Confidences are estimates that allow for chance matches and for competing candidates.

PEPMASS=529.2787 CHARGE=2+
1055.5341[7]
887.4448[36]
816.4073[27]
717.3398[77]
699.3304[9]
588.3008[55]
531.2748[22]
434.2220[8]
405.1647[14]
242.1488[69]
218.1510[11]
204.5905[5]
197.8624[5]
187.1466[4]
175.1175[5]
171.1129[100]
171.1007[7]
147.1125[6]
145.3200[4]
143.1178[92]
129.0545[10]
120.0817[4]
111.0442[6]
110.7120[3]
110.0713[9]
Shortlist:
1) GLAVEGPSEAK | 99%
PTMs: none
Mass error: -2.2 ppm
Share of listed intensity explained: 86%
Cleavages seen: 8 of 10
Precursor neutral mass: 1056.543 Da
Order not shown by the fragments: G1-L2, S8-E9
Peak annotations:
143.1178,a2
147.1125,y1
171.1129,b2
218.1510,y2
242.1488,b3
434.2220,y4
531.2748,y5
588.3008,y6
699.3304,y7-H2O
717.3398,y7
816.4073,y8
887.4448,y9

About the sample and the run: Taxonomy: Homo sapiens. The data were collected using HCD fragmentation.